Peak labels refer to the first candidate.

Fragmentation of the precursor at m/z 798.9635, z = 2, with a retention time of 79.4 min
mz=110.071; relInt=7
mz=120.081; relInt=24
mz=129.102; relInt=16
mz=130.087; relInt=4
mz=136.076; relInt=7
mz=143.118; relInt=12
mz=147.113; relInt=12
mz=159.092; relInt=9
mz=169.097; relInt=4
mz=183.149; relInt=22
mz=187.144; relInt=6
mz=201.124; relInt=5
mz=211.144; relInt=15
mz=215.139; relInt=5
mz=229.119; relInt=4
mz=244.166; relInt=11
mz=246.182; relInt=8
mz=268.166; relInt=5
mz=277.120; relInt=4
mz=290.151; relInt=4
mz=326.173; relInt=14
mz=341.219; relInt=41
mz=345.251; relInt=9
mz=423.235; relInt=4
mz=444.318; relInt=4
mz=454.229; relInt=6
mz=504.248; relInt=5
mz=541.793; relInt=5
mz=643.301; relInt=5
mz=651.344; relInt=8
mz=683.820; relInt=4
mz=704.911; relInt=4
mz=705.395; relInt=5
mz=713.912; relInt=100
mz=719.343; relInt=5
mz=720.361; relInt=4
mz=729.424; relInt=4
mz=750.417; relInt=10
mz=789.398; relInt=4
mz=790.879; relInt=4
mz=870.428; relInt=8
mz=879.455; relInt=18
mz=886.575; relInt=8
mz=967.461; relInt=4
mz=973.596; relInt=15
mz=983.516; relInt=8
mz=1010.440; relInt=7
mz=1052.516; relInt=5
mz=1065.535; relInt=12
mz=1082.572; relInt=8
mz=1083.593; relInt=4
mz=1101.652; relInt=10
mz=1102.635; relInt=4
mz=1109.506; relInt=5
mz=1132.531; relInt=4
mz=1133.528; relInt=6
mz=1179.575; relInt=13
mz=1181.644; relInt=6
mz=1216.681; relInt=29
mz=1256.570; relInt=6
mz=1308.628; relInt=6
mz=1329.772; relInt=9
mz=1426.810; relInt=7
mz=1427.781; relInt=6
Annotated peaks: 147.11 -> y1 +K | 246.18 -> y2 +V | 345.25 -> y3 +V | 444.32 -> y4 +V | 973.60 -> y9 | 1101.65 -> y10 +Q | 1216.68 -> y11 +D | 1329.77 -> y12 +L | 1426.81 -> y13 +P | 713.91 -> y13²⁺ | 268.17 -> b3 +GIP | 129.10 -> y1-H2O | 130.09 -> y1-NH3 | 704.91 -> y13-H2O²⁺ | 705.40 -> y13-NH3²⁺ | 143.12 -> a2 | 326.17 -> internal-PLD | 454.23 -> internal-PLDQ
Match: GIPLDQSSELLVVVK
Reliability: 0.99
PTMs: none
Calculated monoisotopic mass: 1595.9134 Da
Mass error: -0.6 ppm
Intensity explained: 43%
Bonds covered: 9 of 14
Protein: Dysferlin (Dysf, Q9ESD7)
Protein positions: 56-70
Measured neutral mass: 1595.912 Da

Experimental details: The sample was taken from Mus musculus. Protein digestion was performed with trypsin. These are HCD spectra acquired on Orbitrap Exploris 480.